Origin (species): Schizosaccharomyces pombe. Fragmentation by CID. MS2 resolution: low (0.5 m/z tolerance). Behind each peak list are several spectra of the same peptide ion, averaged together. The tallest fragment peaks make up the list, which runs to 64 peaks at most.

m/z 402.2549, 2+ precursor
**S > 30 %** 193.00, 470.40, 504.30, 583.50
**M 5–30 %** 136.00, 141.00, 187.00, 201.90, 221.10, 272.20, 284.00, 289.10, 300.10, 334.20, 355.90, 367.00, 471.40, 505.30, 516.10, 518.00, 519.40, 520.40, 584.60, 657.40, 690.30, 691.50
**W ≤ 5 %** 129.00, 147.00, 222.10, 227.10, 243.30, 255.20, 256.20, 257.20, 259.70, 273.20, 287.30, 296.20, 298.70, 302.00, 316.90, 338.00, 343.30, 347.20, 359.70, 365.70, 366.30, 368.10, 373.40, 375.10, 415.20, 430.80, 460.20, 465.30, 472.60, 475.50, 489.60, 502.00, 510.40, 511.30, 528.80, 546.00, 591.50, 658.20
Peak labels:
- 373.40: y(3) +IIK
- 470.40: y(4) +P
- 583.50: y(5) +I
- 221.10: b(2) +GY
- 334.20: b(3) +I
- 657.40: b(6) +PII
- 193.00: a(2)
- 136.00: imm(Y)
- 471.40: y(4)+i
- 584.60: y(5)+i
Likeliest peptide: GYIPIIK (confidence 95%)
Modifications: none
Elemental formula: C40H66N8O9
Theoretical neutral mass: 802.4953 Da
Explained intensity: 52%
Backbone bonds with an ion: 4 of 6
Organism: Schizosaccharomyces pombe
Stretches of unproven order: G1-Y2